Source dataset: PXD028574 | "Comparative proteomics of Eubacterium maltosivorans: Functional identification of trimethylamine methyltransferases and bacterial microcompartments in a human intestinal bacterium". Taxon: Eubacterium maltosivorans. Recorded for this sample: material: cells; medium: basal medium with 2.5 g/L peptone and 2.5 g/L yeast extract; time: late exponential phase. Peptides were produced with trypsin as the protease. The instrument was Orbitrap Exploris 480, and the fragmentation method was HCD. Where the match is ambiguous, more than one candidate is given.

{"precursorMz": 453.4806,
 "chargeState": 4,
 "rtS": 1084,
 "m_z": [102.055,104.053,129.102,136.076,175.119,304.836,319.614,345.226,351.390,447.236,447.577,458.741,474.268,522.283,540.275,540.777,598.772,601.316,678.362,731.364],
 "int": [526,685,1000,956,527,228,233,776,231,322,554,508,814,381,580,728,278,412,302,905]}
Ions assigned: 175.119: y1 +R, 345.226: y3 +AV, 474.268: y4 +E, 731.364: y7 +DAA, 458.741: y9^2+ +GK, 540.275: y10^2+ +Y, 601.316: b5, 540.777: b9^2+, 102.055: imm(E), 104.053: imm(M), 136.076: imm(Y)
Plausible peptides:
* KTIEEMYGKDAAEAVR | fairly confident
Precursor mass error: +0.1 ppm | Intensity explained: 68% | Bonds covered: 7 of 15 | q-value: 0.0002 | From protein: Triosephosphate isomerase (tpiA, A0A4P9CB37)